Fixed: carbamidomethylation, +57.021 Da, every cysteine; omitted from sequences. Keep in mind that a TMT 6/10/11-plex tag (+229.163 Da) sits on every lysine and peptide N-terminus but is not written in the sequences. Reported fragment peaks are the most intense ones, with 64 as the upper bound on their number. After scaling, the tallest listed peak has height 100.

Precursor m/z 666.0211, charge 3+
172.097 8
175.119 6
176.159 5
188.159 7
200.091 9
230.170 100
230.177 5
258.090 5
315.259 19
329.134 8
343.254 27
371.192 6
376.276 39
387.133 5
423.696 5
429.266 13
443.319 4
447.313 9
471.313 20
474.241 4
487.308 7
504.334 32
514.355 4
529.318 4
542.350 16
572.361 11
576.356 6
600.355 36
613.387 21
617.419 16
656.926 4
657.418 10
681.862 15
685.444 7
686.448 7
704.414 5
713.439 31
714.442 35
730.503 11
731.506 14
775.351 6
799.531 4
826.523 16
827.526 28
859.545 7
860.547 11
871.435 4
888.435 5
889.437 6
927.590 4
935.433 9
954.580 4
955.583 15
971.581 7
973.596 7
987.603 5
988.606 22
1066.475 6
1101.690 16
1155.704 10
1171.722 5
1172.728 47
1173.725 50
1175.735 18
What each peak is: 376.276 (y1 +K), 447.313 (y2 +A), 576.356 (y3 +E), 704.414 (y4 +Q), 935.433 (b7), 1066.475 (b8 +M), 871.435 (b7-64), 230.170 (tag ion)
Possible identities:
1) DVM[Oxidation]EGSAMLIQEAK | 0.85
2) anything else | 0.15
Modified residues: oxidation on M3 | Monoisotopic mass: 1995.0422 Da | Error: -0.4 ppm | Explained intensity: 20% | Bonds covered: 6 of 13 | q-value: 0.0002 | Residues the ladder does not order: D1-A7

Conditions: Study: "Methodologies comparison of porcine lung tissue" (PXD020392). Species sampled: Sus scrofa domesticus. Experimental condition: material: lung tissue; tmt mix: control and hydrogen sulfide inhalation lung samples; fraction: fraction 4. The protein sample was treated with trypsin for digestion. Instrument = Orbitrap Fusion Lumos; fragmentation = HCD.